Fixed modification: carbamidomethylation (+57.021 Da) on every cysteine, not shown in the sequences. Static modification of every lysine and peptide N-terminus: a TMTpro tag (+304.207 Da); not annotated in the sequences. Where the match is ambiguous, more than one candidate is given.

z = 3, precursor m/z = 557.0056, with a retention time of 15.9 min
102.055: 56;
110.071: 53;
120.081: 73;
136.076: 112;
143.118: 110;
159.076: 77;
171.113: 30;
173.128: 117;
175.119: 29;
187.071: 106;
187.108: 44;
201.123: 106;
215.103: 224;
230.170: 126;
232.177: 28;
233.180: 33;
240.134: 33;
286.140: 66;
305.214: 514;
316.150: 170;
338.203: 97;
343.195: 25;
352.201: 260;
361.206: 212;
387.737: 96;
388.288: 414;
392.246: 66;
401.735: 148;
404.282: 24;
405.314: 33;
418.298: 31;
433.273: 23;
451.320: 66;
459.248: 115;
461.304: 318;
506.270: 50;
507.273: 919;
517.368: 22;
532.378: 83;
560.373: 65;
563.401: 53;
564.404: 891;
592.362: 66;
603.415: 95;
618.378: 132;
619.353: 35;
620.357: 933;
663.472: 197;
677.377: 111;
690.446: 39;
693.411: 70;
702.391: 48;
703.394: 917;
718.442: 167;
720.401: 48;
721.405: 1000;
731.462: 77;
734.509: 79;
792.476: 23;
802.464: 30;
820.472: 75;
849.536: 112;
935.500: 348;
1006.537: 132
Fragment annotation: 564.404 is y2; 663.472 is y3; 734.509 is y4; 849.536 is y5; 392.246 is b1; 507.273 is b2; 620.357 is b3; 721.405 is b4; 820.472 is b5; 935.500 is b6; 1006.537 is b7; 703.394 is b4-H2O; 802.464 is b5-H2O; 592.362 is a3; 693.411 is a4; 792.476 is a5; 143.118 is int AV-CO; 159.076 is int DA-CO; 171.113 is int AV; 173.128 is int TV-CO; 187.071 is int DA; 187.108 is int VD-CO; 201.123 is int TV; 215.103 is int VD; 286.140 is int VDA; 316.150 is int TVD; 532.378 is int VK; 603.415 is int AVK; 718.442 is int DAVK; 305.214 is cleaved tag
Call: SDLTVDAVKL
Probability correct: 99%
Formula: C62[13C]14H131N13[15N]4O23
Theoretical neutral mass: 1667.9955 Da
Matched intensity: 72%
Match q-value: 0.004
Measured neutral mass: 1667.995 Da
Termini: one end was not made by the enzyme

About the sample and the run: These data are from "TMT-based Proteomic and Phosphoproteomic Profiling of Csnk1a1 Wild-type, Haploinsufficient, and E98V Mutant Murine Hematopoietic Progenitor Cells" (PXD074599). The sample was taken from Mus musculus. Recorded for this sample: material: hematopoietic progenitor cells; extract: total proteome; mixed genotypes: Csnk1a1 wild type, heterozygous floxed, haploinsufficient, E98V mutant; fraction: 28. Cleavage enzyme: trypsin. Instrument used: Orbitrap Exploris 480. Fragmentation used: HCD.